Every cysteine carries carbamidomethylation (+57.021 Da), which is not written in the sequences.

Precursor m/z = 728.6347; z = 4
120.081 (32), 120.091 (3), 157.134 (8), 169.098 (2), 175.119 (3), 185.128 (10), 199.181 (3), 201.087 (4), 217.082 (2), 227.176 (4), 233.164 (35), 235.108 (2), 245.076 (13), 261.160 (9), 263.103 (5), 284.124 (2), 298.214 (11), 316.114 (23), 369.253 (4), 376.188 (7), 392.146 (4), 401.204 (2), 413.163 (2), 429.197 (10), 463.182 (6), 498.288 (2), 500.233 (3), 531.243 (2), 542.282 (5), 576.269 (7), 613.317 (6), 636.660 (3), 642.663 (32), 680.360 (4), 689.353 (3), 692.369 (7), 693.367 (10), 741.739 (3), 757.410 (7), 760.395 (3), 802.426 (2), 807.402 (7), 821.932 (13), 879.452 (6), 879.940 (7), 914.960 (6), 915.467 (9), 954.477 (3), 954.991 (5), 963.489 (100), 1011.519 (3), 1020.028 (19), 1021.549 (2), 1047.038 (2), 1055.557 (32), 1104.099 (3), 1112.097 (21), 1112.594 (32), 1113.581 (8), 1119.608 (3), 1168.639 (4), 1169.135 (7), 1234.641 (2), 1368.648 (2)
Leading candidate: LFDEAILALPADEKPRPIDDEFQLR (0.99)
Chemical formula: C132H207N33O41
Monoisotopic mass: 2910.5127 Da
Error: -1.0 ppm
Share of listed intensity explained: 91%
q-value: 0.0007
From protein: Bifunctional uridylyltransferase/uridylyl-removing enzyme (glnD, Q8X8Y6)
Location: 333-357
Protein's organism: Escherichia coli
Cleavage: one end was not made by the enzyme
Order taken from the database: L1-F2, E4-A5, P15-D19, E21-L24
Fragment assignments: {"y1 +R": 175.119, "y5": 692.369, "y6 +D": 807.402, "y11^2+": 693.367, "y12^2+ +K": 757.410, "y13^2+ +E": 821.932, "y14^2+ +D": 879.452, "y15^2+ +A": 914.960, "y16^2+ +P": 963.489, "y16^3+": 642.663, "y17^2+ +L": 1020.028, "y17^3+": 680.360, "y18^2+ +A": 1055.557, "y19^2+ +L": 1112.097, "y19^3+": 741.739, "y20^2+ +I": 1168.639, "b2 +LF": 261.160, "b3 +D": 376.188, "b5 +EA": 576.269, "b6 +I": 689.353, "b7 +L": 802.426, "y16-18^2+": 954.477, "y16-17^2+": 954.991, "y17-17^2+": 1011.519, "y18-17^2+": 1047.038, "a2": 233.164, "internal-AI-28": 157.134, "internal-PA": 169.098, "internal-AI": 185.128, "internal-IL-28": 199.181, "internal-EA": 201.087, "internal-DE-28": 217.082, "internal-IL": 227.176, "internal-FD-28": 235.108, "internal-DE": 245.076, "internal-FD": 263.103, "internal-PAD": 284.124, "internal-AIL": 298.214, "internal-DEA": 316.114, "internal-AILA": 369.253, "internal-FDE": 392.146, "internal-DEAI": 429.197, "internal-FDEA": 463.182, "immonium F": 120.081, "y15^2+ isotope": 915.467, "y19^2+ isotope": 1112.594, "y20^2+ isotope": 1169.135}

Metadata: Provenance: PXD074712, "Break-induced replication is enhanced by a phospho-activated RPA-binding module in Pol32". The study covers Escherichia coli and Saccharomyces cerevisiae. Recorded for this sample: material: recombinant Trx-Pol32 RBM (aa 248-264) fusion protein expressed in E. coli; treatment: in vitro kinase reaction with TAP-tagged Cdc5. The proteins had been digested by trypsin. The peptide ions were fragmented by HCD; the mass spectrometer was Orbitrap Exploris 480.